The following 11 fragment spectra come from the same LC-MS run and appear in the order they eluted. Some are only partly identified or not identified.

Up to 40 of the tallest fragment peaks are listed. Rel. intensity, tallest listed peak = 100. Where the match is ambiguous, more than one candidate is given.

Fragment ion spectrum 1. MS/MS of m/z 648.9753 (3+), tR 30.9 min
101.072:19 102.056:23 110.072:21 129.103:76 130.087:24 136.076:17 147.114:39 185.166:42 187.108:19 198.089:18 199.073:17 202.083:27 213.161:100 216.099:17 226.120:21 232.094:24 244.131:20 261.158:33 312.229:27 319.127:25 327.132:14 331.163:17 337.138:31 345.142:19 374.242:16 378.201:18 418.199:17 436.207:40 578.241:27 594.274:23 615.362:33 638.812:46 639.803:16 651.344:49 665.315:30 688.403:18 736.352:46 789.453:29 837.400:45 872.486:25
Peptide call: SNSSHEANNNTTSNLINK [probable, 90%]
Elemental formula: C76H125N27O33
Marked peaks: 129.10 y1-H2O; 147.11 y1; 261.16 y2; 789.45 y7; 202.08 b2; 872.49 y8-H2O; 130.09 y1-NH3; 102.06 E immonium; 110.07 H immonium; 244.13 y2-NH3; 688.40 y6; 374.24 y3
Probably mixed in: QSELTAATDSSGK [z=2] - 216.10 b2; 345.14 b3; 378.20 y4; 594.27 y6; 665.32 y7; 736.35 y8; 837.40 y9

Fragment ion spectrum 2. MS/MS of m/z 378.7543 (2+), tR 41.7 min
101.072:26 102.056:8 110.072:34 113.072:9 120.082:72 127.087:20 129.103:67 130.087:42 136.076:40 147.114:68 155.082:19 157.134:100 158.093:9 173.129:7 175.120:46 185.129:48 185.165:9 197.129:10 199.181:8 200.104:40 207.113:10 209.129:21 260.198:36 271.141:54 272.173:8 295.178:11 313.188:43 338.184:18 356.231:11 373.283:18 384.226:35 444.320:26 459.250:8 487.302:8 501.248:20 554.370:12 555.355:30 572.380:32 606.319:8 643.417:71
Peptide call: LAQALIK [secure, 99%]
Elemental formula: C35H65N9O9
Marked peaks: 157.13 a2; 643.42 y6; 147.11 y1; 129.10 y1-H2O; 271.14 AQA internal; 185.13 b2; 313.19 b3; 130.09 y1-NH3; 200.10 AQ internal; 260.20 y2; 384.23 b4; 572.38 y5; 555.36 y5-NH3; 444.32 y4; 101.07 Q immonium; 373.28 y3; 356.23 a4; 295.18 b3-H2O

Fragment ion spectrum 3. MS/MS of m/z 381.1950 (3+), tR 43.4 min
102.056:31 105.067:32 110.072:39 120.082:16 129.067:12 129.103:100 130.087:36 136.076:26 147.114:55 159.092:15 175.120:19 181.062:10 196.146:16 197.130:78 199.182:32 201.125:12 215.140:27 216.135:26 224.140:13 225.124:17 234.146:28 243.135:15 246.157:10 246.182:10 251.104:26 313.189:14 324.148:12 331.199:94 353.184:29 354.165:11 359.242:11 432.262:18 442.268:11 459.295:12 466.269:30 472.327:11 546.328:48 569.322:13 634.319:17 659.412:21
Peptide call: SQEDIHWVK [secure, 98%]
Elemental formula: C51H76N14O16
Marked peaks: 129.10 y1-H2O; 147.11 y1; 110.07 H immonium; 130.09 y1-NH3; 102.06 E immonium; 432.26 y3; 159.09 W immonium; 569.32 y4; 246.18 y2
Probably mixed in: QLELISKPSK [z=3] - 234.15 y2; 331.20 y3; 459.30 y4; 546.33 y5; 659.41 y6

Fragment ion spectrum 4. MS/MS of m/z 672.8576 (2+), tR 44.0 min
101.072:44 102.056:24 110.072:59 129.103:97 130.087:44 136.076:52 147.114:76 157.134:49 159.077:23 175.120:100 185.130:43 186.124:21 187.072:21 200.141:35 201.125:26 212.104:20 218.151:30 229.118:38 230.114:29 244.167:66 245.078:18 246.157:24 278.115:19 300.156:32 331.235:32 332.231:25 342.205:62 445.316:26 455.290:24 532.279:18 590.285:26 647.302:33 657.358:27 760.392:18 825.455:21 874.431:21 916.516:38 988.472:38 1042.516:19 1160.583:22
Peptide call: LADEGGEIDIGKK [secure, 99%]
Elemental formula: C57H97N15O22
Marked peaks: 129.10 y1-H2O; 147.11 y1; 342.21 IDI internal; 157.13 a2; 130.09 y1-NH3; 185.13 b2; 916.52 y9; 300.16 b3; 445.32 y4; 332.23 y3; 102.06 E immonium; 1160.58 y11

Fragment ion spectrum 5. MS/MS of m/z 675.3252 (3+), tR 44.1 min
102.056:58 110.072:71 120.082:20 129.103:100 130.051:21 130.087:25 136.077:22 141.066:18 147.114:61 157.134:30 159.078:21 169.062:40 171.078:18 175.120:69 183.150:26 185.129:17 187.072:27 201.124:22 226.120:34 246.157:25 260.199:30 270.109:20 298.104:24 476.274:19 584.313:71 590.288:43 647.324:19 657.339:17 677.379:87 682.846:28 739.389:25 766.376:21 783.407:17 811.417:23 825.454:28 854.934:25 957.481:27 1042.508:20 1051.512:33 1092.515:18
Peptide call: EGESGSIANKGDIDDFNKK [secure, 99%]
Elemental formula: C84H134N24O34
Marked peaks: 129.10 y1-H2O; 147.11 y1; 102.06 a1; 169.06 b2-H2O; 1051.51 y9; 682.85 y12++; 187.07 b2; 854.93 y16++; 739.39 y13++; 130.09 y1-NH3; 298.10 b3-H2O; 811.42 y15++; 766.38 y6; 159.08 a2; 120.08 F immonium; 647.32 y11++

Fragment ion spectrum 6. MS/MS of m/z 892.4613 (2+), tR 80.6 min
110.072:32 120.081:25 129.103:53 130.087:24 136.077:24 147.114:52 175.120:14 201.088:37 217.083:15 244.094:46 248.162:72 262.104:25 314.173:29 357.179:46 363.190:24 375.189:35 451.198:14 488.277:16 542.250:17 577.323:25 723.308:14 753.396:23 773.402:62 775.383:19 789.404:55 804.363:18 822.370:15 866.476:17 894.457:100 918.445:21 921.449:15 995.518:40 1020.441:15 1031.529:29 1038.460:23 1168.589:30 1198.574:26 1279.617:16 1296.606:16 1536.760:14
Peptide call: SSSLIQHLEPDTLDTK [secure, 99%]
Elemental formula: C76H126N20O29
Marked peaks: 248.16 y2; 789.40 y7; 129.10 y1-H2O; 147.11 y1; 357.18 b4-H2O; 244.09 b3-H2O; 995.52 b9; 375.19 b4; 110.07 H immonium; 1168.59 y10; 1031.53 y9; 262.10 b3; 577.32 y5; 363.19 y3; 130.09 y1-NH3; 753.40 b7; 918.45 y8; 542.25 PDTLD internal; 866.48 b8; 488.28 b5; 1279.62 y11-NH3; 217.08 DT internal; 1536.76 b14

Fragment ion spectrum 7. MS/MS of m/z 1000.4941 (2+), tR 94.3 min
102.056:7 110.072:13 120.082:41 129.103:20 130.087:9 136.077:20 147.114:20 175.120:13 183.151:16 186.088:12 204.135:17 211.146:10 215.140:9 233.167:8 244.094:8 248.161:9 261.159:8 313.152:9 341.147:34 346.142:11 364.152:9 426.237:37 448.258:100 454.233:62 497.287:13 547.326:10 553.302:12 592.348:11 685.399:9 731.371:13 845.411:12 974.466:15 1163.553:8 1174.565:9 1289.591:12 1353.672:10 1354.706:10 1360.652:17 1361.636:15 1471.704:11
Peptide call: NALNNLADTVENPEQTTR [probable, 90%]
Elemental formula: C81H134N26O33
Marked peaks: 1360.65 y12; 974.47 y8; 175.12 y1; 731.37 y6; 1289.59 y11; 845.41 y7; 186.09 b2; 1174.57 y10; 102.06 E immonium

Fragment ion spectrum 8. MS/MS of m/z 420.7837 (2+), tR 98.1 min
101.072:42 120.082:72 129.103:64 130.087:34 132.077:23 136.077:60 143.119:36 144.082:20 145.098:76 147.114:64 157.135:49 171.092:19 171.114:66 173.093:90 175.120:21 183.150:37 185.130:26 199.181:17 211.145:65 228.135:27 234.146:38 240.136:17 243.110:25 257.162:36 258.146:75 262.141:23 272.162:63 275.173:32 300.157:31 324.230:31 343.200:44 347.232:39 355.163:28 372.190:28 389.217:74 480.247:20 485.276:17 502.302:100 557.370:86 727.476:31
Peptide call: LGLPLLSK [secure, 99%]
Elemental formula: C40H73N9O10
Marked peaks: 557.37 y5; 171.11 b2; 129.10 y1-H2O; 147.11 y1; 347.23 y3; 234.15 y2; 143.12 a2; 130.09 y1-NH3; 324.23 LPL internal; 727.48 y7
Probably mixed in: TAVALDAILNQK [z=3] - 173.09 b2; 272.16 b3; 275.17 y2; 343.20 b4; 389.22 y3; 502.30 y4

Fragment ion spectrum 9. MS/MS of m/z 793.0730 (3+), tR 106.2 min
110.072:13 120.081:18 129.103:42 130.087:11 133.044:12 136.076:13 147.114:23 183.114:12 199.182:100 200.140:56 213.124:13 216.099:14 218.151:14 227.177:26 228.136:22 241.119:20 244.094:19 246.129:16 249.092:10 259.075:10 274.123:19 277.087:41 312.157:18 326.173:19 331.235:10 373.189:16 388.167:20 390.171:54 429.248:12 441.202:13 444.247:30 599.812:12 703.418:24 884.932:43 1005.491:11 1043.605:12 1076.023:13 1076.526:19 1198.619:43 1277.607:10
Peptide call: LINETNFQTHNFNTPFQLAK [probable, 90%]
Elemental formula: C108H161N29O32
Marked peaks: 199.18 a2; 200.14 y2-H2O; 129.10 y1-H2O; 227.18 b2; 703.42 y6; 147.11 y1; 1076.53 y18++ 13C; 120.08 F immonium; 373.19 PFQ internal; 218.15 y2; 110.07 H immonium; 1076.02 y18++; 130.09 y1-NH3; 331.24 y3

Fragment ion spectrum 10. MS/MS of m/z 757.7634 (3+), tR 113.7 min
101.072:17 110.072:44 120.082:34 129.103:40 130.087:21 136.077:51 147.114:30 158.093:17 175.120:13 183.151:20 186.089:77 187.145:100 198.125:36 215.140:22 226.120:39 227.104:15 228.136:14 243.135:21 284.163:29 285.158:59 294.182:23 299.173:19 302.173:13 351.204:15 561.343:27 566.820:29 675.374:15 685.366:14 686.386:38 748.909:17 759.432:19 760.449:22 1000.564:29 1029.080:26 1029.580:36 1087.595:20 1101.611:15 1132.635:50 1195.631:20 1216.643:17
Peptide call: TLPISLRPSVFYHAQPIGFK [probable, 90%]
Elemental formula: C109H167N27O26
Marked peaks: 187.15 a2; 136.08 Y immonium; 110.07 H immonium; 129.10 y1-H2O; 686.39 y18+++; 1029.58 y18++ 13C; 120.08 F immonium; 147.11 y1; 284.16 PSV internal; 561.34 y5; 1029.08 y18++; 294.18 y2; 215.14 b2; 130.09 y1-NH3; 101.07 Q immonium; 351.20 y3

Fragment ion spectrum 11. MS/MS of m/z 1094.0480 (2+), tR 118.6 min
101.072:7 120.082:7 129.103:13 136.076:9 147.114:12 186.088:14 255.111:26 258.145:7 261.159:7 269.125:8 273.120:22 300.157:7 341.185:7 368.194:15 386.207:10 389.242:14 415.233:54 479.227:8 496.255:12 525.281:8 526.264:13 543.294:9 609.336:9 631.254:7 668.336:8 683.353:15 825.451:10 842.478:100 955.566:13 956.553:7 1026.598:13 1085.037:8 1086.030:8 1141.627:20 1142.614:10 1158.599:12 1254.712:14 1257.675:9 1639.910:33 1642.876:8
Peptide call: EC[Carbamidomethyl]QNVFDHLDKVEAILEK [uncertain, 60%]
Marked peaks: 389.24 y3; 129.10 y1-H2O; 1026.60 y9-H2O; 147.11 y1; 1085.04 parent-H2O++; 101.07 Q immonium; 258.15 y2-H2O; 120.08 F immonium; 631.25 b5

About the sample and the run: The material is from Candida albicans. Sample details: material: isolated mitochondria; extract: FASP trypsin digest. The proteins were cleaved with trypsin. These are HCD spectra acquired on LTQ Orbitrap Elite.